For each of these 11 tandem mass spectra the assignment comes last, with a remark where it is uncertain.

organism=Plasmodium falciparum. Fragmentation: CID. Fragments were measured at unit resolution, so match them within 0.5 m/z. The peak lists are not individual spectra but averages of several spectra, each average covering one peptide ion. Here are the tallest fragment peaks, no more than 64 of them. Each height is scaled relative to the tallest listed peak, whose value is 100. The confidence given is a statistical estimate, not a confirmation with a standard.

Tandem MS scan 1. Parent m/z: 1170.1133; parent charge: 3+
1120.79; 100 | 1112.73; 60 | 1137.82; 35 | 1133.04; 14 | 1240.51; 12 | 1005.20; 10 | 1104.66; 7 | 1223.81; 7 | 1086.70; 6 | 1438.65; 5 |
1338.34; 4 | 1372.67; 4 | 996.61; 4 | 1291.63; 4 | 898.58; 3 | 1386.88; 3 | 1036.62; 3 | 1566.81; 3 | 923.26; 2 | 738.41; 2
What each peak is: 923.26 -> y(15)-H3PO4++; 1036.62 -> y(16)++; 1137.82 -> precursor-H3PO4+++; 1223.81 -> y(20)-H3PO4++; 1240.51 -> y(10)+; 1386.88 -> y(22)++; 1566.81 -> y(26)-H3PO4++
Possible peptides:
1. YDNTNEEVHGMFQS(+79.97)DEEYDNNNLYDNMK: 45%
2. YDNT(+79.97)NEEVHGMFQSDEEYDNNNLYDNMK: 5%

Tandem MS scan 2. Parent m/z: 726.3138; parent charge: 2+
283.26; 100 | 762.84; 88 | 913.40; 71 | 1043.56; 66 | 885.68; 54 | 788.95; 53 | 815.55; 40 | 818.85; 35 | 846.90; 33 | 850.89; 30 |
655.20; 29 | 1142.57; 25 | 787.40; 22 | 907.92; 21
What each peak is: 283.26 -> a(2)+; 815.55 -> y(8)-H3PO4+; 913.40 -> y(8)+; 1043.56 -> y(10)-H3PO4+
Possible peptides:
1. YFIDSNDVVS(+79.97)GR: 40%
2. YFIDS(+79.97)NDVVSGR: 20%

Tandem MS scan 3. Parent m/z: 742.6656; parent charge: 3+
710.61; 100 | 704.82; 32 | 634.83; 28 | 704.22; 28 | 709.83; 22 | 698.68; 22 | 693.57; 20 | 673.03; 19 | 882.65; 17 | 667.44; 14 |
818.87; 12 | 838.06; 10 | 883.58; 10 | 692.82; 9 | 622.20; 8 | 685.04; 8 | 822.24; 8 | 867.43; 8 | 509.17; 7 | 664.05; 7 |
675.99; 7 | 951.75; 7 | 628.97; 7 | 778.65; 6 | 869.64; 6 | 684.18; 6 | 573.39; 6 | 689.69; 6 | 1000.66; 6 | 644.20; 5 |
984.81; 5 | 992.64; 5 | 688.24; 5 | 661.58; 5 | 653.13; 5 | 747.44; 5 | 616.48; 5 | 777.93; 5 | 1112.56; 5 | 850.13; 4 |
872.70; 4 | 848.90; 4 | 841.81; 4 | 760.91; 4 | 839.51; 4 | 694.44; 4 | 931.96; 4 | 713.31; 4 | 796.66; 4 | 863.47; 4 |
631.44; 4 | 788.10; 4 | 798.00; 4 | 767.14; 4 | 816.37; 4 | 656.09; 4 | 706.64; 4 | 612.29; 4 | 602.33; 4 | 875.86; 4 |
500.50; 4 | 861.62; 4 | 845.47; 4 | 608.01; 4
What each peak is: 673.03 -> b(11)++; 685.04 -> b(17)+++; 704.82 -> y(17)+++; 838.06 -> b(14)++; 882.65 -> y(7)+; 883.58 -> y(7)+ iso1
Possible peptides:
1. NKYDQHDDNTITQTS(+79.97)PIR: 70%
2. NKYDQHDDNTIT(+79.97)QTSPIR: 10%
3. NKYDQHDDNTITQT(+79.97)SPIR: 5%

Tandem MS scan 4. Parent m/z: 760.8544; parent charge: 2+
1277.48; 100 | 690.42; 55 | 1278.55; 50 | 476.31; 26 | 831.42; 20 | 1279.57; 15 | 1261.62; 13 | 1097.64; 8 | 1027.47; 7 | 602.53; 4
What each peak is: 476.31 -> y(4)+; 690.42 -> y(6)+; 831.42 -> b(7)+; 1027.47 -> b(9)-H2O+; 1097.64 -> y(10)-NH3+; 1277.48 -> y(11)+; 1278.55 -> y(11)+ iso1
Possible peptides:
1. DKYGFGYDVNTNK: 90%

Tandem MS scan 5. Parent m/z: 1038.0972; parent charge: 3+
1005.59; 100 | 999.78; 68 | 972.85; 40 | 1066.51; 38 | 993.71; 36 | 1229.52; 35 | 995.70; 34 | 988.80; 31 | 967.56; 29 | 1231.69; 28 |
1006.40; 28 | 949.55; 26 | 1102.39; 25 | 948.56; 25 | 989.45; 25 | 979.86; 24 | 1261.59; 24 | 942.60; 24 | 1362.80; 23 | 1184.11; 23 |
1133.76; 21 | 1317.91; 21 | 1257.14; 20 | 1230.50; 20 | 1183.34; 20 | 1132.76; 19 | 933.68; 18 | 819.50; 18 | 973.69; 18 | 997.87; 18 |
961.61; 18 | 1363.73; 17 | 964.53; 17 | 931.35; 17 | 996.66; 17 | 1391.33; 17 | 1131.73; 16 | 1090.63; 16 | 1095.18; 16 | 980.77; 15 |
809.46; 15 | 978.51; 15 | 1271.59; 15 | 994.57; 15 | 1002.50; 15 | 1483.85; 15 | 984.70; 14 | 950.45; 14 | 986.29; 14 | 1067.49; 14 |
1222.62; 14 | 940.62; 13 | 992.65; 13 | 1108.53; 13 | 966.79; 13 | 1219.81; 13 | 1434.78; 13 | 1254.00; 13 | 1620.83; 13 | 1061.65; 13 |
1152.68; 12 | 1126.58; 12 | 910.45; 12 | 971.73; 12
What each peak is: 809.46 -> y(6)+; 910.45 -> b(7)+; 942.60 -> b(16)++; 988.80 -> y(18)-H3PO4++; 993.71 -> y(17)++; 995.70 -> y(8)+; 996.66 -> y(8)+ iso1; 1005.59 -> precursor-H3PO4+++; 1066.51 -> y(9)+; 1067.49 -> y(9)+ iso1; 1102.39 -> y(19)++; 1108.53 -> b(9)-H2O+; 1126.58 -> b(9)+; 1152.68 -> b(20)++; 1229.52 -> y(10)+; 1230.50 -> y(10)+ iso1; 1257.14 -> y(21)++; 1434.78 -> b(25)-H3PO4++; 1483.85 -> b(25)++
Possible peptides:
1. GDTYYFYESSNLTNDIYAGES(+79.97)SFFNK: 50%
2. GDTYYFYESSNLTNDIYAGESS(+79.97)FFNK: 40%

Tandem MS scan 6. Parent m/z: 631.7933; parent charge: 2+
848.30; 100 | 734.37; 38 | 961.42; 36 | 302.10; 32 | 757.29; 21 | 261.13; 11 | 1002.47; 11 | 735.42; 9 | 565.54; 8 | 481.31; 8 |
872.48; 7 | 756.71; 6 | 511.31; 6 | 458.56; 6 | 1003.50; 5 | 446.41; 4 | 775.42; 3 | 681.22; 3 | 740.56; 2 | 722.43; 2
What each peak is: 261.13 -> y(2)+; 302.10 -> b(3)+; 481.31 -> y(8)++; 511.31 -> b(5)-H2O+; 734.37 -> y(6)+; 735.42 -> y(6)+ iso1; 757.29 -> b(7)-NH3+; 848.30 -> y(7)+; 961.42 -> y(8)+; 1002.47 -> b(9)+; 1003.50 -> b(9)+ iso1
Possible peptides:
1. SDVINNMNNNK: 90%

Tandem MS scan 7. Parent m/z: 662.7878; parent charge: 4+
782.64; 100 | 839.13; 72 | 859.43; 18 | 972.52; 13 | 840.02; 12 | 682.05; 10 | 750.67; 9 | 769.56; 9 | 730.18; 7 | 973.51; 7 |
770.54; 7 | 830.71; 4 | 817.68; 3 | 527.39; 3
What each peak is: 730.18 -> b(6)+; 782.64 -> y(13)++; 839.13 -> y(14)++; 859.43 -> b(7)+; 972.52 -> b(8)+; 973.51 -> b(8)+ iso1
Possible peptides:
1. NQINEMEIIS(+79.97)NSVEENHDTHSK: 15%
2. NQINEMEIISNS(+79.97)VEENHDTHSK: 15%
3. NQINEMEIISNSVEENHDTHS(+79.97)K: 15%
4. NQINEMEIISNSVEENHDT(+79.97)HSK: 10%

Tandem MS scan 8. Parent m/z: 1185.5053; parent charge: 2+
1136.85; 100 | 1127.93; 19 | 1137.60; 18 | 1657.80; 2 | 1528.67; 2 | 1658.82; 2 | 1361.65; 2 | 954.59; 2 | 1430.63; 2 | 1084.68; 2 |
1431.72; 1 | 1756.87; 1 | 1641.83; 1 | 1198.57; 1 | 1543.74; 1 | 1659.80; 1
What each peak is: 954.59 -> y(8)+; 1136.85 -> precursor-H3PO4++; 1430.63 -> y(12)-H3PO4+; 1431.72 -> y(12)-H3PO4+ iso1; 1528.67 -> y(12)+; 1543.74 -> y(13)-H3PO4+; 1657.80 -> y(14)-H3PO4+; 1658.82 -> y(14)-H3PO4+ iso1; 1756.87 -> y(15)-H3PO4+
Possible peptides:
1. GSWANVNIS(+79.97)YDEYNNSSNKK: 85%

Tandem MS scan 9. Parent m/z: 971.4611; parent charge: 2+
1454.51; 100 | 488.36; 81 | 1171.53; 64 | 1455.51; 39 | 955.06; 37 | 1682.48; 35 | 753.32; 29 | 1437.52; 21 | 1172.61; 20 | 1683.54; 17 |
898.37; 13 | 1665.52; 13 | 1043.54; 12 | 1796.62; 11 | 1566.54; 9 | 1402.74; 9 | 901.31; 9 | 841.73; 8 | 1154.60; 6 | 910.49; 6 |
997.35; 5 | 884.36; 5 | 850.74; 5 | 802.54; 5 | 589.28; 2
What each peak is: 488.36 -> y(4)+; 753.32 -> b(7)-H2O+; 910.49 -> y(8)-H2O+; 997.35 -> b(9)-NH3+; 1154.60 -> y(10)-NH3+; 1171.53 -> y(10)+; 1172.61 -> y(10)+ iso1; 1437.52 -> b(13)-NH3+; 1454.51 -> b(13)+; 1455.51 -> b(13)+ iso1; 1566.54 -> b(14)-NH3+; 1665.52 -> b(15)-NH3+; 1682.48 -> b(15)+; 1683.54 -> b(15)+ iso1
Possible peptides:
1. Q(-17.03)NNNSTEENINNVEVLK: 60%

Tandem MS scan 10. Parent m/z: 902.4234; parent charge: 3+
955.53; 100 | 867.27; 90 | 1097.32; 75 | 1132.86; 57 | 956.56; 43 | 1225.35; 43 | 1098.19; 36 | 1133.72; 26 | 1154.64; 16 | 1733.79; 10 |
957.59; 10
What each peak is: 867.27 -> b(16)-H2O++ or b(16)-NH3++; 955.53 -> y(9)+; 956.56 -> y(9)+ iso1; 1097.32 -> y(20)++; 1132.86 -> y(21)++; 1154.64 -> y(11)+; 1225.35 -> y(23)++; 1733.79 -> b(16)-NH3+
Possible peptides:
1. QQNAASQANQMNHQAQPQGAQAQQK: 60%

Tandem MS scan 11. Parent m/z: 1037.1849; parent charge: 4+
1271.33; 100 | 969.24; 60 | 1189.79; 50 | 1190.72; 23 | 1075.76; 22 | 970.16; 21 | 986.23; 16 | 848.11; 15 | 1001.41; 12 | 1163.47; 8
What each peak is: 848.11 -> y(21)+++; 969.24 -> y(16)++; 1075.76 -> y(18)++; 1163.47 -> b(9)+; 1189.79 -> y(20)++; 1271.33 -> y(21)++
Possible peptides:
1. TKC(+57.02)S(+79.97)NDDVYDNNVYNNNVYDNNVHNNNVHNNNVR: 30%
2. T(+79.97)KC(+57.02)SNDDVYDNNVYNNNVYDNNVHNNNVHNNNVR: 15%
3. TKC(+57.02)SNDDVY(+79.97)DNNVYNNNVYDNNVHNNNVHNNNVR: 10%